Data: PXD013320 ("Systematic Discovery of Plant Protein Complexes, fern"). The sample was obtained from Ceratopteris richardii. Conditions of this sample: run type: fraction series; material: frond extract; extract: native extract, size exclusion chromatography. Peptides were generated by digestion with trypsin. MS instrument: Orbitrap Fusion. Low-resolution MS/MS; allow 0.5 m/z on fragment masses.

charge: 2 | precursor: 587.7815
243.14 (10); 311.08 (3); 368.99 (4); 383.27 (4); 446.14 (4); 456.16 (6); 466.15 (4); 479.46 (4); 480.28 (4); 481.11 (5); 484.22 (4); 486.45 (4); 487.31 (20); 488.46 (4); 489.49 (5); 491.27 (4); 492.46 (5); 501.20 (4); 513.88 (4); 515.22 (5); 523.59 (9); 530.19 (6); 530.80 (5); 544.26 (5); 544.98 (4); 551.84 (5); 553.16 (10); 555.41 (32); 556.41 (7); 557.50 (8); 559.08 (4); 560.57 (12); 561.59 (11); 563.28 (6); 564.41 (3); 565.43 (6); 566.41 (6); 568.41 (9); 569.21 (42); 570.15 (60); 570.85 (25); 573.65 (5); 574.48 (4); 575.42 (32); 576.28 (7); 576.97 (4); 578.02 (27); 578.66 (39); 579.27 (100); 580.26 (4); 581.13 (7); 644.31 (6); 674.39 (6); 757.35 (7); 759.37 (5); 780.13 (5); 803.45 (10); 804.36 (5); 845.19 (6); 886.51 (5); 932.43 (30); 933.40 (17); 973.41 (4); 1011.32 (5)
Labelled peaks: 243.14 (b2), 484.22 (b4-NH3), 501.20 (b4), 530.80 (y9++), 575.42 (y5), 576.28 (y5 M+1), 579.27 (p-H2O++), 674.39 (y6), 803.45 (y7), 804.36 (y7 M+1), 932.43 (y8), 933.40 (y8 M+1)
Top hit: NQEEVEAEVK
Probability correct: 98%
Mods: none | Formula: C48H79N13O21 | Intensity explained: 32% | Protein match: Valine--tRNA ligase, mitochondrial (KP509_12G097300, A0A8T2TLE9) | Position in protein: 539-548 | Protein's organism: Ceratopteris richardii | Measured neutral mass: 1173.548 Da | Residues whose order the peaks leave open: E6-K10